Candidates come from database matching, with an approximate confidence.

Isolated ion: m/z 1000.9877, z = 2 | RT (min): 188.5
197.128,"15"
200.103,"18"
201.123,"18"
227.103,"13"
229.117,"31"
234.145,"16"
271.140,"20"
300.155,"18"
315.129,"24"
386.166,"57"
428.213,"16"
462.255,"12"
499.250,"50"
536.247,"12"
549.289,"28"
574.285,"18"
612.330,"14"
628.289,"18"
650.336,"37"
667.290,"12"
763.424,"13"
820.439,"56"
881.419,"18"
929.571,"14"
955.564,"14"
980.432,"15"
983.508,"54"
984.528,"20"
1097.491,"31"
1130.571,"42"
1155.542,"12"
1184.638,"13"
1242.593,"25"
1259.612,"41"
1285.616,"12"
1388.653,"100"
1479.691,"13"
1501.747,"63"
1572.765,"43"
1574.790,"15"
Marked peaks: 200.103 [internal AQ]; 201.123 [a(2)]; 229.117 [b(2)]; 234.145 [y(2)]; 271.140 [internal AQA]; 300.155 [b(3)]; 315.129 [internal DAQ]; 386.166 [internal DAQA]; 428.213 [b(4)]; 462.255 [y(4)]; 499.250 [b(5)]; 549.289 [y(5)]; 612.330 [b(6)]; 650.336 [y(6)]; 763.424 [y(7)]; 820.439 [y(8)]; 983.508 [y(9)]; 1130.571 [y(10)]; 1242.593 [y(11)-NH3]; 1259.612 [y(11)]; 1388.653 [y(12)]; 1501.747 [y(13)]; 1572.765 [y(14)]
Ranked matches:
1. IDAQAIEEFYGLTSDISK as its M+1 isotope, 0.90
Mods: none | Calculated monoisotopic mass: 1998.9786 Da | Share of listed intensity explained: 75% | Cleavages seen: 14 of 17 | Observed mass: 1999.961 Da (M+1 peak) | Order taken from the database: I1-D2, D15-I16, S17-K18

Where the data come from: The specimen is from Homo sapiens. The sample: material: cell lysate tryptic digest; method: 1D RP UHPLC-MS/MS, 240 min gradient. Digestion enzyme: trypsin. Note that fragmentation was by HCD.